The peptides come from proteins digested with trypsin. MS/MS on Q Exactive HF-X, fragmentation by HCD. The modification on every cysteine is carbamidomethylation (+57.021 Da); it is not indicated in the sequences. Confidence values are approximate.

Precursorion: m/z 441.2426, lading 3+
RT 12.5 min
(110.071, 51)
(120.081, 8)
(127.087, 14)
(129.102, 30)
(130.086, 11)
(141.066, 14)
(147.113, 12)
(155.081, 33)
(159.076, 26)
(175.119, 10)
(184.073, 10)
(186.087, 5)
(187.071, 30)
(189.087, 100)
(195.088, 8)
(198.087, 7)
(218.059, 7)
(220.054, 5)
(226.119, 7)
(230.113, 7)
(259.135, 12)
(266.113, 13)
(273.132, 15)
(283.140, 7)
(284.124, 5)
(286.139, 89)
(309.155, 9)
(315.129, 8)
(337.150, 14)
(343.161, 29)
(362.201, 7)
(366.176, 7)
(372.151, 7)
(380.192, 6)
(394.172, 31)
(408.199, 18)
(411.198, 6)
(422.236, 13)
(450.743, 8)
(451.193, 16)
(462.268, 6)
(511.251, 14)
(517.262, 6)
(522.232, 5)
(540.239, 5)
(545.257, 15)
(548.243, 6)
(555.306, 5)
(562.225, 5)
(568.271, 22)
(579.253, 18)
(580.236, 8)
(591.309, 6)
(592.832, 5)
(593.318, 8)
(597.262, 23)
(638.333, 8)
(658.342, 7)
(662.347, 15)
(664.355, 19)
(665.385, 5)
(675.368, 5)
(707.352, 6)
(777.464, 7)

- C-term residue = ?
  Lysine, K.

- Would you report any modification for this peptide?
  Yes, as follows: a diglycine remnant of ubiquitin on K7.

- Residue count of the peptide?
  10 residues in total.

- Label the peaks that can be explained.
  147.113 y1 +K, 422.236 y3 +FQ, 777.464 y5 +LK[GG], 592.832 y9^2+, 195.088 b2 +HG, 408.199 b4 +VN, 545.257 b5 +H, 273.132 b5^2+, 658.342 b6 +L, 450.743 b7^2+ +K[GG], 129.102 y1-H2O, 130.086 y1-NH3, 517.262 a5, 110.071 imm(H), 120.081 imm(F)

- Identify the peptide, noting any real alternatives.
  HGVNHLK[GG]FQK (0.99)

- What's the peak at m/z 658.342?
  At m/z 658.342: b6, corresponding to the first 6 residues (HGVNHL), charge 1+.

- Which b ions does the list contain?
  b2, b4, b5, b6 and b7.